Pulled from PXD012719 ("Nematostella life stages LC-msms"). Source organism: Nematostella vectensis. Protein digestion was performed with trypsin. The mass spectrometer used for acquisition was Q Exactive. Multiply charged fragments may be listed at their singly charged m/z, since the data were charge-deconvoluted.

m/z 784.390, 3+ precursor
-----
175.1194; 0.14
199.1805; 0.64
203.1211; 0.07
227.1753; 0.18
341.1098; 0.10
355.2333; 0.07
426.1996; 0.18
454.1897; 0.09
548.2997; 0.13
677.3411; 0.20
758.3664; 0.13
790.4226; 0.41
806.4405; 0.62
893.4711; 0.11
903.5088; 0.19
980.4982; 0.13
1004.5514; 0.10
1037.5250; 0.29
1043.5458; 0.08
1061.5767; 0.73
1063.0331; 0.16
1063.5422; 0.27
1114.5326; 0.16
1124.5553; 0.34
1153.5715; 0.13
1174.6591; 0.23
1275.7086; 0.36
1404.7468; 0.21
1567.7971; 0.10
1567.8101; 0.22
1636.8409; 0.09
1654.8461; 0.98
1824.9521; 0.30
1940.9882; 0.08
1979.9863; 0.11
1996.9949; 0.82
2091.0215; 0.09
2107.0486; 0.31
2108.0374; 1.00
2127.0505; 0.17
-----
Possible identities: {"VMQWNVLADGLSGSSPTSNFIK": "probable, 90%"}
PTMs: none; Formula: C104H163N27O33S; Calculated monoisotopic mass: 2350.1627 Da; Bond coverage: 7 of 21; Protein match: Nocturnin (NEMVEDRAFT_v1g246401, A7SNM0); Residues: 46-67; Observed mass: 2350.148 Da; Stretches of unproven order: V1-V6, L7-G10, P16-K22
Peak annotations: 203.1211 [a2] | 758.3664 [b6] | 806.4405 [y7] | 893.4711 [y8] | 980.4982 [y9] | 1037.5250 [y10] | 1114.5326 [b10] | 1124.5553 [y11]